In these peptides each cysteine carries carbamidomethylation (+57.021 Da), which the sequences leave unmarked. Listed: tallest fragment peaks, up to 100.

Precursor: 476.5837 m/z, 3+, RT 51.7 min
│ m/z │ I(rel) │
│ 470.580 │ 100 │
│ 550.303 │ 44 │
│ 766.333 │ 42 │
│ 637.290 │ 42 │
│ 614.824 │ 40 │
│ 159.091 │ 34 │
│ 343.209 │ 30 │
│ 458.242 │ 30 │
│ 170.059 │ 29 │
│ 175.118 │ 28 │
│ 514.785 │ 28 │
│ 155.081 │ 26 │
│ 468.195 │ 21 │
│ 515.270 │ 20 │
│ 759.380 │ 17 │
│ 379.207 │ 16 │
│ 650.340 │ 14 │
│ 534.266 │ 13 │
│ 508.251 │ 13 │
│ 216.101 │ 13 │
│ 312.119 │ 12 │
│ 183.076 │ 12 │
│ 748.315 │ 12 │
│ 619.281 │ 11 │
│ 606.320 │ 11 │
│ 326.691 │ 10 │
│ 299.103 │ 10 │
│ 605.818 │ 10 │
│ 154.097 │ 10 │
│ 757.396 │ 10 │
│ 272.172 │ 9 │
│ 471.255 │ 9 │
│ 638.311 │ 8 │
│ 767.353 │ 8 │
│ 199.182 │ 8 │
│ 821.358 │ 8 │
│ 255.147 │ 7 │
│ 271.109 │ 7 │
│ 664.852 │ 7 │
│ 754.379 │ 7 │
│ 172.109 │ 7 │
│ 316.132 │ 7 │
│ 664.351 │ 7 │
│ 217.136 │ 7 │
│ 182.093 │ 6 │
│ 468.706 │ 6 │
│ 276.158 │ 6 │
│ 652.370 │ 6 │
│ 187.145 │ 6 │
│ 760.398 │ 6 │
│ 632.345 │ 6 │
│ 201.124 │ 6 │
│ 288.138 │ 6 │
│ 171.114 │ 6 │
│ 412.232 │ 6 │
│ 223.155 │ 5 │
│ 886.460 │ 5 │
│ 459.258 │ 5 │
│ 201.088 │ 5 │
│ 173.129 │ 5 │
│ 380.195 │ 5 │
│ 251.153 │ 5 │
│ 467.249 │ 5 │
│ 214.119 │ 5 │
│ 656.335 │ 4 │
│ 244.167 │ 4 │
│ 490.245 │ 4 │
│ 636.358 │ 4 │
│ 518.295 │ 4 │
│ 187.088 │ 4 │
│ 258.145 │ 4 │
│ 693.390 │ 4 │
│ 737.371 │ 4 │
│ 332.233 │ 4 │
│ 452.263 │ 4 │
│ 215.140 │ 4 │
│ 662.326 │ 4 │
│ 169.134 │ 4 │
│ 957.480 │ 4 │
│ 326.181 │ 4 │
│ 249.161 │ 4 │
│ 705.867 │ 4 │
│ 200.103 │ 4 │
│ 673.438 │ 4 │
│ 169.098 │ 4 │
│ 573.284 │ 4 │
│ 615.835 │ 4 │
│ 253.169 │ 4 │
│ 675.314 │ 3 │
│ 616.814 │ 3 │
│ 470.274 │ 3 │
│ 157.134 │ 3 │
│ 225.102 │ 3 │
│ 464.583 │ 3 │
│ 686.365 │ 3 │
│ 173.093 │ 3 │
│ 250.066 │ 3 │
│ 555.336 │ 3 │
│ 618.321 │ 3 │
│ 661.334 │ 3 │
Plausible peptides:
- QAEALRPFGDAPR [0.99]
Modifications: none
Elemental formula: C62H98N20O19
Precursor mass error: -1.7 ppm
Intensity explained: 43%
Bond coverage: 10 of 12
Measured neutral mass: 1426.729 Da
Identified fragments: 169.098 int(AP), 172.109 y3²⁺, 173.093 int(AE-CO), 175.118 y1, 182.093 b2-H2O, 183.076 b2-NH3, 200.103 b2, 201.088 int(AE), 255.147 y2-NH3, 272.172 y2, 312.119 b3-NH3, 326.181 y3-NH3, 343.209 y3, 380.195 y7²⁺, 458.242 y4, 470.274 int(EALR), 470.580 precursor-H2O³⁺, 514.785 y9²⁺, 534.266 b10-H2O²⁺, 550.303 y10²⁺, 605.818 y11-H2O²⁺, 606.320 y11-NH3²⁺, 614.824 y11²⁺, 618.321 b12-H2O²⁺, 650.340 y12²⁺, 662.326 y6, 759.380 y7

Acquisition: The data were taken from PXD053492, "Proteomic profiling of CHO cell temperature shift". The sample was sourced from Cricetulus griseus. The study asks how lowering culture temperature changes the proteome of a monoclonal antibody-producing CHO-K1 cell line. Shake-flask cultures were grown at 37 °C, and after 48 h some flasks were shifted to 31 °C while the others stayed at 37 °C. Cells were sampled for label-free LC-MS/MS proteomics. Sample conditions: strain: CHO-K1 (monoclonal antibody producing); material: cells; medium: SFM-II; treatment: 37 °C (no shift). Digestion of the proteins employed trypsin. Peptides were fragmented with HCD and the spectra were recorded on Orbitrap Eclipse.